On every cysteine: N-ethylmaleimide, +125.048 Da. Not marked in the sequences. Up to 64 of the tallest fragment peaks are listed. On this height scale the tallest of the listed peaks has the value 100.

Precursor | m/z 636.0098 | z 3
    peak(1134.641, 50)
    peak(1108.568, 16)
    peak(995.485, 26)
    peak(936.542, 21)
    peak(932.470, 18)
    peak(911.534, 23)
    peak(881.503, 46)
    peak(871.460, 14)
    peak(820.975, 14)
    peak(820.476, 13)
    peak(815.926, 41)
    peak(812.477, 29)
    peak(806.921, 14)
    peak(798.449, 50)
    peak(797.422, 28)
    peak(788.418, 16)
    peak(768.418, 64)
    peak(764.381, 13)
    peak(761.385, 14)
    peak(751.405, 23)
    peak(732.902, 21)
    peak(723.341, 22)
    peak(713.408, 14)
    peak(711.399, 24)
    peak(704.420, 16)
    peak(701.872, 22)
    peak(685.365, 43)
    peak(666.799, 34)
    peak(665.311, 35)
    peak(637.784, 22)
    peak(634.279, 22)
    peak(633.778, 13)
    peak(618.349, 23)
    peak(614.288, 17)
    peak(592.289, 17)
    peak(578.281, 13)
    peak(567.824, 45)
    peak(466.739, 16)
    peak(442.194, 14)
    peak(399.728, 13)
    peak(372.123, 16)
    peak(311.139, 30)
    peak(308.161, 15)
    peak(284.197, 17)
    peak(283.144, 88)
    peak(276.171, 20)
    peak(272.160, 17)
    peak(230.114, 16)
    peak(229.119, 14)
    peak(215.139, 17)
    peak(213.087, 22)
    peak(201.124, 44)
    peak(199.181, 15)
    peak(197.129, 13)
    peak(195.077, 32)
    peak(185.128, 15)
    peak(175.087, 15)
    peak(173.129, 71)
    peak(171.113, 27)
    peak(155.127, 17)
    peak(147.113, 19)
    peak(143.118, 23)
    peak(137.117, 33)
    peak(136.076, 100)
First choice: FKEVGEAYAILSDAHKK
Reliability: 0.99
Formula: C87H136N22O26; Calculated mass: 1904.9996 Da; Mass error: +4.2 ppm; Matched intensity: 25%; Cleavages seen: 8 of 16; Protein match: RE69804p (Tpr2, Q8IGL2); Location: 449-465; Taxon: Drosophila melanogaster; Measured neutral mass: 1905.008 Da
Fragment annotation:
    peak(1134.641, 50) none
    peak(1108.568, 16) b10
    peak(995.485, 26) b9
    peak(936.542, 21) none
    peak(932.470, 18) none
    peak(911.534, 23) y8
    peak(881.503, 46) none
    peak(871.460, 14) none
    peak(820.975, 14) none
    peak(820.476, 13) none
    peak(815.926, 41) y15++
    peak(812.477, 29) none
    peak(806.921, 14) y15-H2O++
    peak(798.449, 50) y7
    peak(797.422, 28) none
    peak(788.418, 16) none
    peak(768.418, 64) none
    peak(764.381, 13) none
    peak(761.385, 14) b7
    peak(751.405, 23) y14++
    peak(732.902, 21) none
    peak(723.341, 22) none
    peak(713.408, 14) none
    peak(711.399, 24) none
    peak(704.420, 16) none
    peak(701.872, 22) y13++
    peak(685.365, 43) y6
    peak(666.799, 34) none
    peak(665.311, 35) none
    peak(637.784, 22) none
    peak(634.279, 22) none
    peak(633.778, 13) none
    peak(618.349, 23) none
    peak(614.288, 17) none
    peak(592.289, 17) none
    peak(578.281, 13) none
    peak(567.824, 45) none
    peak(466.739, 16) none
    peak(442.194, 14) none
    peak(399.728, 13) y7++
    peak(372.123, 16) none
    peak(311.139, 30) none
    peak(308.161, 15) none
    peak(284.197, 17) none
    peak(283.144, 88) none
    peak(276.171, 20) b2
    peak(272.160, 17) none
    peak(230.114, 16) none
    peak(229.119, 14) none
    peak(215.139, 17) none
    peak(213.087, 22) none
    peak(201.124, 44) none
    peak(199.181, 15) none
    peak(197.129, 13) none
    peak(195.077, 32) none
    peak(185.128, 15) none
    peak(175.087, 15) none
    peak(173.129, 71) none
    peak(171.113, 27) none
    peak(155.127, 17) none
    peak(147.113, 19) y1
    peak(143.118, 23) none
    peak(137.117, 33) none
    peak(136.076, 100) imm(Y)

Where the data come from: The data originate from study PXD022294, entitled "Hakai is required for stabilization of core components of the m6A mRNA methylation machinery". The sample is from Drosophila melanogaster. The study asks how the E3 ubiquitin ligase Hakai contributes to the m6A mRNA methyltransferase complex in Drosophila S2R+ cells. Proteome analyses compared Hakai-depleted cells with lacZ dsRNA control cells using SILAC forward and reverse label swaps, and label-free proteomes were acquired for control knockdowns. Conditions of this sample: strain: S2R+; material: cells; silac mix: Hakai knockdown (heavy) vs lacZ control knockdown (light), forward. The proteins were cleaved with trypsin. Setup: Q Exactive Plus, HCD.